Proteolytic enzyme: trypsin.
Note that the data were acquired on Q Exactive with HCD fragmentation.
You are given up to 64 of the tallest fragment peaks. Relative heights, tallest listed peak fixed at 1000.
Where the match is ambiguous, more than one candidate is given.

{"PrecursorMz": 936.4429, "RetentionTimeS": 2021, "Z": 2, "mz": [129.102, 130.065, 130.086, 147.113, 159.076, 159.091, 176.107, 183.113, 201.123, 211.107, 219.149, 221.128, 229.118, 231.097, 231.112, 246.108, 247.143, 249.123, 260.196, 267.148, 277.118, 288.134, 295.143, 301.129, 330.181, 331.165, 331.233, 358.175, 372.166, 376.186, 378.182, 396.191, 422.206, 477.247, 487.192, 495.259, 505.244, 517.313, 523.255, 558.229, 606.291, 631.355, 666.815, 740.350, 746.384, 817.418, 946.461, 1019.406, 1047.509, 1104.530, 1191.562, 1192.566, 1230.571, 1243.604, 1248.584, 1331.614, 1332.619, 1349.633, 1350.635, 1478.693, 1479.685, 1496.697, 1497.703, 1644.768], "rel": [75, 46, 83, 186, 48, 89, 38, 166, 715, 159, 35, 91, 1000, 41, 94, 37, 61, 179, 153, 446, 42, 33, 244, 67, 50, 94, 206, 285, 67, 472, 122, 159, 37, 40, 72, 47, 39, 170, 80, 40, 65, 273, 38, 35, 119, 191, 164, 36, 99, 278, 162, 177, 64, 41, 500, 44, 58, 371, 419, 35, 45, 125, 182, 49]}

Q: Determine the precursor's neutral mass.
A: It comes to 1870.871 Da, via (m/z − 1.00728) × 2.

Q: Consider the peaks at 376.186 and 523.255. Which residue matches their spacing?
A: The gap amounts to 147.069; the matching residue is phenylalanine (F) at residue mass 147.068.

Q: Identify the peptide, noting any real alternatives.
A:
1. EVFFTGSGTEADNWAIK (near certain)

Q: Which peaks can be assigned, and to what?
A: 147.11 -> y1 +K, 260.20 -> y2 +I, 331.23 -> y3 +A, 517.31 -> y4 +W, 631.36 -> y5 +N, 746.38 -> y6 +D, 817.42 -> y7 +A, 946.46 -> y8 +E, 1047.51 -> y9 +T, 1104.53 -> y10 +G, 1191.56 -> y11 +S, 1248.58 -> y12 +G, 1349.63 -> y13 +T, 1496.70 -> y14 +F, 229.12 -> b2 +EV, 376.19 -> b3 +F, 523.26 -> b4 +F, 129.10 -> y1-H2O, 130.09 -> y1-NH3, 1230.57 -> y12-H2O, 1331.61 -> y13-H2O, 1478.69 -> y14-H2O, 1479.69 -> y14-NH3, 211.11 -> b2-H2O, 358.18 -> b3-H2O, 505.24 -> b4-H2O, 606.29 -> b5-H2O, 201.12 -> a2, 495.26 -> a4, 159.08 -> int(TG), 219.15 -> int(VF-CO), 221.13 -> int(FT-CO), 231.10 -> int(TE), 231.11 -> int(FT-H2O), 246.11 -> int(TGS), 247.14 -> int(VF), 249.12 -> int(FT), 267.15 -> int(FF-CO), 295.14 -> int(FF), 301.13 -> int(NW), 372.17 -> int(NWA), 378.18 -> int(FFT-H2O), 396.19 -> int(FFT), 487.19 -> int(ADNW), 159.09 -> imm(W), 1192.57 -> y11 iso1, 1332.62 -> y13-H2O iso1, 1350.64 -> y13 iso1, 1497.70 -> y14 iso1